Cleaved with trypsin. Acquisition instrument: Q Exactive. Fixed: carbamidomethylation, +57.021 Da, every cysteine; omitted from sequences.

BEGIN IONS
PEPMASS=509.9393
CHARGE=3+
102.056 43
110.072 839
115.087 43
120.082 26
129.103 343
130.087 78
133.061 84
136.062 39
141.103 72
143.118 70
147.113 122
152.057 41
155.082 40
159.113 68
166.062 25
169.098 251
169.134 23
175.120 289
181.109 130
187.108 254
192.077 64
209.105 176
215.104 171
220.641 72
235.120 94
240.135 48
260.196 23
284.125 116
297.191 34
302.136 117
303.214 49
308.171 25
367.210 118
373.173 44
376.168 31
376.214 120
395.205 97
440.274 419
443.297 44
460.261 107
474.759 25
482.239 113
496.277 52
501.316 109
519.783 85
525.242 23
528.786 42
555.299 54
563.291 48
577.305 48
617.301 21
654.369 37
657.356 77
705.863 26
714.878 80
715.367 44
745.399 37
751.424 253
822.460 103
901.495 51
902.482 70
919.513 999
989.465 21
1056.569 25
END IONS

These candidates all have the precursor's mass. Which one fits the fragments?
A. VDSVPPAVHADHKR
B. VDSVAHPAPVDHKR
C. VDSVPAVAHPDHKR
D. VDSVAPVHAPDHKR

Answer: B, VDSVAHPAPVDHKR. b and y ions matched to peaks: 10 for A, 17 for B, 10 for C and 11 for D.

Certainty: very strong
Fragment matches: 110.072 Imm-H; 141.103 internal PA-CO; 169.098 internal PA; 175.120 y1; 181.109 internal AH-CO; 187.108 a2; 209.105 internal AH; 215.104 b2; 220.641 y3^2; 235.120 internal HP; 284.125 b3-H2O; 302.136 b3; 303.214 y2; 308.171 internal VAH; 367.210 y6-H2O^2; 373.173 internal DSVA; 376.214 y6^2; 395.205 internal SVAH; 440.274 y3; 460.261 y8^2; 519.783 y9-H2O^2; 528.786 y9^2; 555.299 y4; 617.301 internal PAPVDH; 654.369 y5; 657.356 y12^2; 705.863 y13-H2O^2; 714.878 y13^2; 751.424 y6; 822.460 y7; 901.495 y8-H2O; 902.482 y8-NH3; 919.513 y8; 1056.569 y9